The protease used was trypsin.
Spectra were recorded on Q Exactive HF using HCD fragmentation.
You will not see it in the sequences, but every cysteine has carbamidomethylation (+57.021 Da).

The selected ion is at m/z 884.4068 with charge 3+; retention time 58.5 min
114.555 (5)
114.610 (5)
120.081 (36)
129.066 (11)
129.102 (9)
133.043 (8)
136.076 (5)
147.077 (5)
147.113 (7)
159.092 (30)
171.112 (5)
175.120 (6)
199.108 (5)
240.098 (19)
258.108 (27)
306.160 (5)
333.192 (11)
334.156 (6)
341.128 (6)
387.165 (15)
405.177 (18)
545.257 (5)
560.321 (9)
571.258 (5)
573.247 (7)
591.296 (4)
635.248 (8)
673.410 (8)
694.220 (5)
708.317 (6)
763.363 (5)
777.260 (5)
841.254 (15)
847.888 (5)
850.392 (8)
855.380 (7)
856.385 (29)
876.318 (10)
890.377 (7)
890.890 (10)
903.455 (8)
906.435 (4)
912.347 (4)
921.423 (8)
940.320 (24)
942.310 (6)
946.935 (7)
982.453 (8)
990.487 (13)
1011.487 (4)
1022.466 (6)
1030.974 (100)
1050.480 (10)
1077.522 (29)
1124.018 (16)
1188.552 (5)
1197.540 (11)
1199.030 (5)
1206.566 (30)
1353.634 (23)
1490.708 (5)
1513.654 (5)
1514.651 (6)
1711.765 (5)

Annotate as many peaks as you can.
120.081	imm F
133.043	imm C(cam)
159.092	imm W
175.120	y1
240.098	b2-H2O
258.108	b2
306.160	int. FW-CO
334.156	int. FW
387.165	b3-H2O
405.177	b3
571.258	int. PAICE
573.247	b4-H2O
708.317	int. PAICEH
763.363	y7
850.392	y8
890.377	y16²⁺
921.423	y9
946.935	y17²⁺
982.453	y18²⁺
1022.466	y19-NH3²⁺
1030.974	y19²⁺
1050.480	y10
1124.018	y20²⁺
1188.552	y12-H2O
1197.540	y21²⁺
1206.566	y12
1353.634	y13
1490.708	y14

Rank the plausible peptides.
EQFWPAICEHFGVEASGDESSIR
Confidence in the match: fairly high, 90%
Probable co-eluting peptide: ACM[Oxidation]EEGM[Oxidation]VPTCFESSDDLGGLWK [z=3] - y1 147.113, y2 333.192, y5 560.321, y6 673.410, b6 694.220, b7 841.254, y8 903.455, b8 940.320, y9 990.487, y10 1077.522, y15 1711.765